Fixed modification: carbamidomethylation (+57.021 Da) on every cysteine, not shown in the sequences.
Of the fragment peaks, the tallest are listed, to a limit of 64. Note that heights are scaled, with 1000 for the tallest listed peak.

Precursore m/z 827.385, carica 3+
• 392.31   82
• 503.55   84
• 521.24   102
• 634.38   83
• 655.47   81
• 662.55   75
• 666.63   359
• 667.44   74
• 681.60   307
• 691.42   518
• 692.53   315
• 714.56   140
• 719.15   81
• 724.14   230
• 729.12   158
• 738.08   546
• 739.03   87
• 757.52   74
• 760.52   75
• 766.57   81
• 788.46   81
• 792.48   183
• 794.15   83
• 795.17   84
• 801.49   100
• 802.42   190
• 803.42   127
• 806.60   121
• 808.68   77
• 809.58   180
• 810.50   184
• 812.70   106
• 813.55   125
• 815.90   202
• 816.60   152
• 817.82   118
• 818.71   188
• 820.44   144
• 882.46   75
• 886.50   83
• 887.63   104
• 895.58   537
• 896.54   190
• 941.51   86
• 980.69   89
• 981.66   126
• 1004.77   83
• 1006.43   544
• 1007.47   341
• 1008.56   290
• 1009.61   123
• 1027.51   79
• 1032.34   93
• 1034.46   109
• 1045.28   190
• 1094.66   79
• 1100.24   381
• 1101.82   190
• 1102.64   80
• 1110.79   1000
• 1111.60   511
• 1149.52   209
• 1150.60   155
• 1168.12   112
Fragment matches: 392.31 y3+ +NMK | 521.24 y4+ +E | 634.38 y5+ +L | 691.42 y6+ +G | 820.44 y7+ +E | 1006.43 y8+ +W | 666.63 y11++ +PDI | 724.14 y12++ +D | 788.46 y13++ +E | 1110.79 y19++ | 662.55 b6+ | 1034.46 b9+ +WGE | 1149.52 b10+ +D | 681.60 b12++ +PD | 738.08 b13++ +I | 895.58 b15++ +WE | 980.69 b17++ +GL | 1045.28 b18++ +E | 802.42 y7-H2O+ | 886.50 b15-H2O++ | 803.42 y7-H2O+ isotope | 1007.47 y8+ isotope | 1150.60 b10+ isotope
Shortlist:
#1 FIGTDKWGEDPDIWEGLENMK, 0.99
PTMs: none
Calculated monoisotopic mass: 2479.1366 Da
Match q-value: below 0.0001
Neutral mass: 2479.133 Da

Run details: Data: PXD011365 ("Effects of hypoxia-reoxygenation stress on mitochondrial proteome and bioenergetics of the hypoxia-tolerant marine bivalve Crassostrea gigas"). Species of origin: Magallana gigas. Recorded for this sample: material: gill mitochondria; extract: phosphoprotein-enriched mitochondrial proteins. Proteolytic enzyme: trypsin. The fragment scans are low resolution (about ±0.5 m/z).